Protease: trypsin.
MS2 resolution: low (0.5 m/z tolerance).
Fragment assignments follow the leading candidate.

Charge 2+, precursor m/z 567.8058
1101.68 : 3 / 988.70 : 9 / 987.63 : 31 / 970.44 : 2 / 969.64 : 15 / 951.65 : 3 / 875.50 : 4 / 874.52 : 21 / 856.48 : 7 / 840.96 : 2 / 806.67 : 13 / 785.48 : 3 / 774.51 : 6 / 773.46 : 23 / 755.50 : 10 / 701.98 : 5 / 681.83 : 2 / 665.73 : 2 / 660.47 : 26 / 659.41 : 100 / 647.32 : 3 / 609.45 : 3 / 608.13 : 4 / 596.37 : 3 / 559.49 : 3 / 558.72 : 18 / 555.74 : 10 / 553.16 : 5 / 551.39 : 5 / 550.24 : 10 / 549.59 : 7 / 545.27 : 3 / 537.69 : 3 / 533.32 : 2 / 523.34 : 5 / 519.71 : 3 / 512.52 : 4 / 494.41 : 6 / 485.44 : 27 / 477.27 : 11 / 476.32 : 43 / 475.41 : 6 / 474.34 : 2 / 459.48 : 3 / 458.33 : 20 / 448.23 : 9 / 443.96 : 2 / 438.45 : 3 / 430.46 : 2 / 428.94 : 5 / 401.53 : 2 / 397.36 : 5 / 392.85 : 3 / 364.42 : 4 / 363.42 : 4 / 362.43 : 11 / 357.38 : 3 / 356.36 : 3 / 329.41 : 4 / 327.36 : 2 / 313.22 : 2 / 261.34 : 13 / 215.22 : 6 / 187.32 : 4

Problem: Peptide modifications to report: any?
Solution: No, none.

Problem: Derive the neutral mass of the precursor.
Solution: 1133.597 Da = 2 × (m/z − 1.00728).

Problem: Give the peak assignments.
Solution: y2 +IE (261.34) | y3 +T (362.43) | y4 +I (475.41) | y6 +PS (659.41) | y7 +F (806.67) | b4 (329.41) | b5 +F (476.32) | b7 +PS (660.47) | b8 +I (773.46) | b9 +T (874.52) | b10 +I (987.63) | b5-H2O (458.33) | b8-H2O (755.50) | b9-H2O (856.48) | b10-H2O (969.64) | parent-H2O²⁺ (558.72) | y3 13C (363.42) | b5-H2O 13C (459.48) | b5 13C (477.27) | b8 13C (774.51) | b10-H2O 13C (970.44) | b10 13C (988.70)

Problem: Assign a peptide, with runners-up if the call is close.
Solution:
1) ALGSFPSITIE	almost certain, 99%